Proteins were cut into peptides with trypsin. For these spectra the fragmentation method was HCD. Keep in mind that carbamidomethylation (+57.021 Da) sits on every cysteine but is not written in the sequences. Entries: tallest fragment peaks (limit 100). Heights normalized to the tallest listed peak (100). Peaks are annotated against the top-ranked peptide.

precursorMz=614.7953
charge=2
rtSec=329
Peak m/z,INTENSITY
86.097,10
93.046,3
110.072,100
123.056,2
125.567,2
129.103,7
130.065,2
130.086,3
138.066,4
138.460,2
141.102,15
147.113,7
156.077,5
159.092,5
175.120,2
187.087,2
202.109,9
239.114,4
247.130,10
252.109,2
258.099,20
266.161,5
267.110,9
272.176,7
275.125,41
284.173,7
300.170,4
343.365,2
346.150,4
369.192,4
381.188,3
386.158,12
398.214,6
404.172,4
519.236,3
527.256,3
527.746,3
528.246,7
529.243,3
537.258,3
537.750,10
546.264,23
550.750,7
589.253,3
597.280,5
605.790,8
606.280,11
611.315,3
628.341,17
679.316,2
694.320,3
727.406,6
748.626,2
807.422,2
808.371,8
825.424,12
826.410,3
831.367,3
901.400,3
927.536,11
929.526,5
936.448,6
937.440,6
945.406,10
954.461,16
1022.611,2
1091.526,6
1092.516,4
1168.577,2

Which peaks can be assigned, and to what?
- y1, 147.113
- y2, 284.173
- y3, 398.214
- y4, 527.256
- y7, 825.424
- y8, 954.461
- y9, 1091.526
- y9^2, 546.264
- b2, 275.125
- b3, 404.172
- b5, 589.253
- b7, 831.367
- b8, 945.406
- y1-H2O, 129.103
- y1-NH3, 130.086
- y2-H2O, 266.161
- y3-NH3, 381.188
- y7-H2O, 807.422
- y8-H2O, 936.448
- y8-NH3, 937.440
- y9-H2O^2, 537.258
- y9-NH3^2, 537.750
- b3-H2O, 386.158
- a2, 247.130
- prec-H2O^2, 605.790
- prec-NH3^2, 606.280
- internal HE-CO, 239.114
- internal NH, 252.109
- internal HE, 267.110
- immonium L/I, 86.097
- immonium H, 110.072

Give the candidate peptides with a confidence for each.
  HHEGQLENHK	99%

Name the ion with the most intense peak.
The peak at m/z 110.072 comes from immonium H, that is, the immonium ion of histidine.

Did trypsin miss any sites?
It has none.